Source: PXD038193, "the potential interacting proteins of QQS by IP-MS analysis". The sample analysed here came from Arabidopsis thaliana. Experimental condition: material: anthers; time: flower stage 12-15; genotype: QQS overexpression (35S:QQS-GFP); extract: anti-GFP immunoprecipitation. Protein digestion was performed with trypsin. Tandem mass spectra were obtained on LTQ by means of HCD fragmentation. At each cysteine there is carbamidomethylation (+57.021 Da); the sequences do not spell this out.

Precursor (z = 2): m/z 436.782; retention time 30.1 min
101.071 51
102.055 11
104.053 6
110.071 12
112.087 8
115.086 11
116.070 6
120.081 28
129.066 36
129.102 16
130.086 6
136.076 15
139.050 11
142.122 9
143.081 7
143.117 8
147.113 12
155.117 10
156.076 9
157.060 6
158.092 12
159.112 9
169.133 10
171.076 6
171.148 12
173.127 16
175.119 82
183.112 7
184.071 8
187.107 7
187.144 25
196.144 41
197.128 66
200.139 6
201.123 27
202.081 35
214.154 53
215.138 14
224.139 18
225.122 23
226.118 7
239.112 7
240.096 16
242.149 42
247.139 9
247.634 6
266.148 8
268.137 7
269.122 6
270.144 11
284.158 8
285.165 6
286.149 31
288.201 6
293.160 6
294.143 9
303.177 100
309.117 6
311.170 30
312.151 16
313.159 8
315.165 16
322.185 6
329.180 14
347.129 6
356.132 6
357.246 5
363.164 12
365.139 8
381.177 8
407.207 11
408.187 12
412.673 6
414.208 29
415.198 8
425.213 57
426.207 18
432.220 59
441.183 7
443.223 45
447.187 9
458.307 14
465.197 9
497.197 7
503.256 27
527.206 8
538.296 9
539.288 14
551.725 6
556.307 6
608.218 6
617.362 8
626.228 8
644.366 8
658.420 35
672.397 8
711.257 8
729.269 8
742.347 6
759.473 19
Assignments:
* 175.119 = y1 +R
* 288.201 = y2 +L
* 458.307 = y4 +AV
* 658.420 = y6 +SL
* 759.473 = y7 +T
* 215.138 = b2 +IT
* 158.092 = y1-NH3
* 197.128 = b2-H2O
* 284.158 = b3-H2O
* 187.144 = a2
* 112.087 = immonium R-NH3
Putative peptide: ITSLAVLR
ID confidence: confident
PTMs: none
Molecular formula: C39H73N11O11
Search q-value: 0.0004
Neutral mass: 871.549 Da
Termini: one end was not made by the enzyme